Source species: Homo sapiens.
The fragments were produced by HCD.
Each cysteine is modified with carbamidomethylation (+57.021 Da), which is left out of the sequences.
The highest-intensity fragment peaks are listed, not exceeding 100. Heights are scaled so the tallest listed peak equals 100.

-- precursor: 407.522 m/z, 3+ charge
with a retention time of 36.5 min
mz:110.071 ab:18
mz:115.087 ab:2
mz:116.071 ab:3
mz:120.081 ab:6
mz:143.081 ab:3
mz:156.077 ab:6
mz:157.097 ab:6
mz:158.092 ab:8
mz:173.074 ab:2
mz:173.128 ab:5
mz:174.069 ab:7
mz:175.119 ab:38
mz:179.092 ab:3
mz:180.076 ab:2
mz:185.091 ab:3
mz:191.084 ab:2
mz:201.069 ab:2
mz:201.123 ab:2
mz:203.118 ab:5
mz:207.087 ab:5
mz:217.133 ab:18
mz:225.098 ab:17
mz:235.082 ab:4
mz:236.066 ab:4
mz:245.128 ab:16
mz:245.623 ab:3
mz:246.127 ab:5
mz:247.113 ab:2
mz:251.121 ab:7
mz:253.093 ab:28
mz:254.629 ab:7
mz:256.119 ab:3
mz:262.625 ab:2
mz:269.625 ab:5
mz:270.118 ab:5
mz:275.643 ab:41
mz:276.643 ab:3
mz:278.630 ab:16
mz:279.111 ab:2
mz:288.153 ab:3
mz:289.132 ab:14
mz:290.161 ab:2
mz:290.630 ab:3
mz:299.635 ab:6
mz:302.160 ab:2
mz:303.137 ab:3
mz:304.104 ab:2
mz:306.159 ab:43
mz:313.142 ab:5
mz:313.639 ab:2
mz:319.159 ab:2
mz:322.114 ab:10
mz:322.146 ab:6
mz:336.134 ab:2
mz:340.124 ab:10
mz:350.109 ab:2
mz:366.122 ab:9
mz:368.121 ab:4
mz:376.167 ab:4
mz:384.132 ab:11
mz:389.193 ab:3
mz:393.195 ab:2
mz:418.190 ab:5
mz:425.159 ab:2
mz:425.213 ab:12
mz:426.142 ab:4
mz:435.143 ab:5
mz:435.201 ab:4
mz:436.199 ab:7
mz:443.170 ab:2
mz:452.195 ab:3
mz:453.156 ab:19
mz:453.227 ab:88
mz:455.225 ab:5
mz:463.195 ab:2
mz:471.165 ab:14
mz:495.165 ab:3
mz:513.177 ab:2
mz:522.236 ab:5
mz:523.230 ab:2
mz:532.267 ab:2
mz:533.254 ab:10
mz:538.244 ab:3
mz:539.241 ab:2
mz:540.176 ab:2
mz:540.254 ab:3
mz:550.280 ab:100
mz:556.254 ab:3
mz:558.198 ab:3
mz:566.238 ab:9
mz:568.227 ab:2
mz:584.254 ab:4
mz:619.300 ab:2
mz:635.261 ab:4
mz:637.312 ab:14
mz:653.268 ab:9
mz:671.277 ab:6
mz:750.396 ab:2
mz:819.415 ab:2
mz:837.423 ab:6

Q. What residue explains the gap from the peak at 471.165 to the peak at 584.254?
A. The spacing of 113.089 matches leucine or isoleucine (L/I), whose residue mass is 113.084.

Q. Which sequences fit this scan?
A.
  MDHSISPFMR (99%)

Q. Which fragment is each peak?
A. 175.119 = y(1)+; 306.159 = y(2)+; 453.227 = y(3)+; 550.280 = y(4)+; 275.643 = y(4)++; 637.312 = y(5)+; 319.159 = y(5)++; 750.396 = y(6)+; 837.423 = y(7)+; 384.132 = b(3)+; 471.165 = b(4)+; 584.254 = b(5)+; 671.277 = b(6)+; 158.092 = y(1)-NH3+; 289.132 = y(2)-NH3+; 436.199 = y(3)-NH3+; 532.267 = y(4)-H2O+; 533.254 = y(4)-NH3+; 619.300 = y(5)-H2O+; 819.415 = y(7)-H2O+; 366.122 = b(3)-H2O+; 453.156 = b(4)-H2O+; 566.238 = b(5)-H2O+; 653.268 = b(6)-H2O+; 443.170 = a(4)+; 556.254 = a(5)+; 157.097 = internal SP-CO; 173.128 = internal SI-CO; 185.091 = internal SP; 201.123 = internal SI; 207.087 = internal HS-H2O; 217.133 = internal PF-CO; 225.098 = internal HS; 245.128 = internal PF; 253.093 = internal DH; 288.153 = internal SIS; 322.114 = internal DHS-H2O; 340.124 = internal DHS; 376.167 = internal PFM; 425.213 = internal HSIS; 110.071 = immonium H; 120.081 = immonium F

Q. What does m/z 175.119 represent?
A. The peak at m/z 175.119 belongs to y(1)+, i.e. the last residue (R), charge 1+.

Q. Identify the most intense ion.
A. The peak at m/z 550.280 is assigned to y(4)+, which represents the last 4 residues (PFMR), charge 1+.